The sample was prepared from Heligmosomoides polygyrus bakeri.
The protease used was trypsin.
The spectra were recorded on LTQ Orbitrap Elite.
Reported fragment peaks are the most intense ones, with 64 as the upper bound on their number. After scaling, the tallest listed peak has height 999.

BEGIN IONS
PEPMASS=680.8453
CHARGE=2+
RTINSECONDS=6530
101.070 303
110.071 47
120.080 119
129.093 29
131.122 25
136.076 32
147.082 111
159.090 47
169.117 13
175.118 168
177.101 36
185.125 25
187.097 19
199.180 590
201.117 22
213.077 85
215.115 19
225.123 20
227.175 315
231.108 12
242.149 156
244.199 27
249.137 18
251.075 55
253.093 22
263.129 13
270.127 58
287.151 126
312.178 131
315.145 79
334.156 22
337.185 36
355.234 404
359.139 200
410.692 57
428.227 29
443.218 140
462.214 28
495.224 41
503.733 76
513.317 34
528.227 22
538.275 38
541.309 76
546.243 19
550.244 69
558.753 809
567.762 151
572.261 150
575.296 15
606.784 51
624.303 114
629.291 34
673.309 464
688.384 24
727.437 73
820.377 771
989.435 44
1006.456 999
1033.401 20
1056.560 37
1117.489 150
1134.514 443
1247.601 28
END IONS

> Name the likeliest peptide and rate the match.
- LLQWFTEMHR	0.99

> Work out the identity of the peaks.
175.118 is y1 | 312.178 is y2 | 443.218 is y3 | 572.261 is y4 | 673.309 is y5 | 820.377 is y6 | 410.692 is y6^2 | 1006.456 is y7 | 503.733 is y7^2 | 1134.514 is y8 | 567.762 is y8^2 | 1247.601 is y9 | 624.303 is y9^2 | 227.175 is b2 | 355.234 is b3 | 541.309 is b4 | 688.384 is b5 | 989.435 is y7-NH3 | 495.224 is y7-NH3^2 | 1117.489 is y8-NH3 | 558.753 is y8-H2O^2 | 199.180 is a2 | 513.317 is a4 | 242.149 is int LQ | 287.151 is int QW-CO | 315.145 is int QW | 334.156 is int WF | 428.227 is int LQW | 462.214 is int QWF | 575.296 is int LQWF | 101.070 is imm. Q | 110.071 is imm. H | 120.080 is imm. F | 159.090 is imm. W

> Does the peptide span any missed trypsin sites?
It has none.

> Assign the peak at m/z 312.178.
It is y2 at m/z 312.178: the last 2 residues (HR), charge 1+.

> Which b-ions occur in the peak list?
b2, b3, b4 and b5.